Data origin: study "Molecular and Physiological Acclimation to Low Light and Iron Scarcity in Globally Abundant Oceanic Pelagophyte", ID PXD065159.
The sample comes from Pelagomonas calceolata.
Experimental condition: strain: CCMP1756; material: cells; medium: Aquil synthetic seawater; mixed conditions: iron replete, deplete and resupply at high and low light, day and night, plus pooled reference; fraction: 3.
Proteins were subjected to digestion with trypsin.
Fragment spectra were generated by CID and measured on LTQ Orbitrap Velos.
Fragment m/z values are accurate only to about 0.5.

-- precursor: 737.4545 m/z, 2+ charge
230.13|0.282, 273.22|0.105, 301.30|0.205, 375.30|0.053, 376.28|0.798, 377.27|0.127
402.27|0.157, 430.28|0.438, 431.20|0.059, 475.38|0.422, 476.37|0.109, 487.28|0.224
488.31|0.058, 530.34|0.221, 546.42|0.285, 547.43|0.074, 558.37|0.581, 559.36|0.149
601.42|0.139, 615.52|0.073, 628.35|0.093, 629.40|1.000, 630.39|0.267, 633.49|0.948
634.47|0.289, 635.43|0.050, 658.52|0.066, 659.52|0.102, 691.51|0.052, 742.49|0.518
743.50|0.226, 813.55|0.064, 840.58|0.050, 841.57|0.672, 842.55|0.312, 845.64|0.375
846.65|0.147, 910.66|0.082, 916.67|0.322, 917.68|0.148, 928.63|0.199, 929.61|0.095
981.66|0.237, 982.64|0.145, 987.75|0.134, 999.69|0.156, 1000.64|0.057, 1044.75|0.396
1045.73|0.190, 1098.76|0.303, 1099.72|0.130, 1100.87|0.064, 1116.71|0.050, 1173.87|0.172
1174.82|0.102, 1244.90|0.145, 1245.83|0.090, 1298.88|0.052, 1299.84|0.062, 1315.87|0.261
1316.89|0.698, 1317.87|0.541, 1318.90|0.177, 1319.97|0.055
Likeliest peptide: [TMT6plex]-AEGAALVSAVK[TMT6plex]
Confidence: 0.99
Mass error: -1.6 ppm
Peak labels:
a1 273.22
b1 301.30
y1 376.28
y1 M+1 377.27
a2 402.27
b2 430.28
b2 M+1 431.20
y2 475.38
y2 M+1 476.37
b3 487.28
b3 M+1 488.31
a4 530.34
y3 546.42
y3 M+1 547.43
b4 558.37
b4 M+1 559.36
a5 601.42
y4-H2O 615.52
b5 629.40
b5 M+1 630.39
y4 633.49
y4 M+1 634.47
b6 742.49
b6 M+1 743.50
a7 813.55
b7 841.57
b7 M+1 842.55
y6 845.64
y6 M+1 846.65
b8-H2O 910.66
y7 916.67
y7 M+1 917.68
b8 928.63
b8 M+1 929.61
b9-H2O 981.66
b9-H2O M+1 982.64
y8 987.75
b9 999.69
b9 M+1 1000.64
y9 1044.75
y9 M+1 1045.73
b10 1098.76
b10 M+1 1099.72
y10 1173.87
y10 M+1 1174.82